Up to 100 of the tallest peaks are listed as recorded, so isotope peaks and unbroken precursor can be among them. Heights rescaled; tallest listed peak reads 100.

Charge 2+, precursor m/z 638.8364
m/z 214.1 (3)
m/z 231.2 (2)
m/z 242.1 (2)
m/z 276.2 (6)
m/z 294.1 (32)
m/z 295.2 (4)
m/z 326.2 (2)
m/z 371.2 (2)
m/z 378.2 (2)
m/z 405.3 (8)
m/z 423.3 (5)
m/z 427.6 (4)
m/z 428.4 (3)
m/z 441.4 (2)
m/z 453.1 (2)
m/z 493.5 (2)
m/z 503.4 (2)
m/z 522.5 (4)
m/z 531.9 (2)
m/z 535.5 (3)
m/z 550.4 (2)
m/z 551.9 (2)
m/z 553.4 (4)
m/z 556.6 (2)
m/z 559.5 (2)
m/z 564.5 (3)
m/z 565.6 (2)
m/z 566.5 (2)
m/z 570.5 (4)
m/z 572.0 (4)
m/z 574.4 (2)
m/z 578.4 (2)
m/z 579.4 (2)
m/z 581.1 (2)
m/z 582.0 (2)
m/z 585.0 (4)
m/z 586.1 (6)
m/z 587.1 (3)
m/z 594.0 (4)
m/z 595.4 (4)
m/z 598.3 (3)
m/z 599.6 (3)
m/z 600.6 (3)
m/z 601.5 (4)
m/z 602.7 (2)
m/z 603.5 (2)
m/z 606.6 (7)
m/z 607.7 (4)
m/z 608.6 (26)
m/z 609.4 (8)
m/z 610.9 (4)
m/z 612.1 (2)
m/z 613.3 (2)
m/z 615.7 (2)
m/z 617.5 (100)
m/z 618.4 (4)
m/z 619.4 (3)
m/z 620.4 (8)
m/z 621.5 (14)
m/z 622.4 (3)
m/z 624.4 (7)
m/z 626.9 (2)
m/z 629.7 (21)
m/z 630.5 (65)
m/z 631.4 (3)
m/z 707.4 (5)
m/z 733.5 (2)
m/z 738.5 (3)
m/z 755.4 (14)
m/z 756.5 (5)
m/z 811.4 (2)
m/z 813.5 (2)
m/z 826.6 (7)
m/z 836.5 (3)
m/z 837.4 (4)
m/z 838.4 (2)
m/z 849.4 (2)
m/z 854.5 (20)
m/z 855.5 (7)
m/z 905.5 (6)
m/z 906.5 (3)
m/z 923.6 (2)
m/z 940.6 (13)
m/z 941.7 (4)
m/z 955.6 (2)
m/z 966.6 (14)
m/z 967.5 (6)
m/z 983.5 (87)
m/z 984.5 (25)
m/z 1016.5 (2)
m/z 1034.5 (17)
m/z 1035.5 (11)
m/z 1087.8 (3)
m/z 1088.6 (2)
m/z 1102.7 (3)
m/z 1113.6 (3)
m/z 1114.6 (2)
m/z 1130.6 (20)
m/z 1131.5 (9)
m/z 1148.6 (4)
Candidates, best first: unidentified
Precursor neutral mass: 1275.658 Da

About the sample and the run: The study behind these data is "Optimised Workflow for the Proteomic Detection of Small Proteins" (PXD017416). Sample from Bacillus subtilis subsp. subtilis str. 168. Digested with trypsin. Ion dissociation was performed by CID. Expect fragment mass errors of up to 0.5 m/z.